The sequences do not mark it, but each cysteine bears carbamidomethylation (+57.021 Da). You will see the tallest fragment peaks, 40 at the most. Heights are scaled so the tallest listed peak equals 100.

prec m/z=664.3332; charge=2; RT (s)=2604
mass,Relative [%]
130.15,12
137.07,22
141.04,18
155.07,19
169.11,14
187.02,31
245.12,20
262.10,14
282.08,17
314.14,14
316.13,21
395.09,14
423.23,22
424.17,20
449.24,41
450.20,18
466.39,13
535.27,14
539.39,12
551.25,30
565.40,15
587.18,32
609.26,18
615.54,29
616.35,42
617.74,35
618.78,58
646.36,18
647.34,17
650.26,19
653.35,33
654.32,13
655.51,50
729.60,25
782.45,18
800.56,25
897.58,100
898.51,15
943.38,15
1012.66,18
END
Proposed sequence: ADEDPALFQSVK[Label:13C(6)15N(2)] (almost certain)
Chemical formula: C52[13C]6H90N12[15N]2O21
Calculated mass: 1326.6547 Da
Error: -2.1 ppm
Share of listed intensity explained: 45%
Backbone bonds with an ion: 7 of 11
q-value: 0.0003
Protein's organism: Homo sapiens
Order not shown by the fragments: A1-D2, F8-V11
Annotated peaks:
155.07,y(1)
616.35,y(5)
729.60,y(6)
800.56,y(7)
897.58,y(8)
449.24,y(8) 2+
1012.66,y(9)
187.02,b(2)
316.13,b(3)
137.07,y(1)-H2O
782.45,y(7)-H2O
169.11,b(2)-H2O
655.51,prec-H2O 2+
898.51,y(8) isotope

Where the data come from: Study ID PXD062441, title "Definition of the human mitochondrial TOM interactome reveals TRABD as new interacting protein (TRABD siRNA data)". The sample material stems from Homo sapiens. Experimental condition: strain: HEK293 Flp-In T-REx; material: whole cell lysate; medium: SILAC DMEM high glucose with 10% dialyzed FBS; time: 72 h after siRNA transfection; silac mix: TRABD siRNA versus non-targeting siRNA. Cleavage enzyme: trypsin. Instrument: Orbitrap Ascend; fragmentation: HCD. Fragment masses are of low resolution, good to about 0.5 m/z.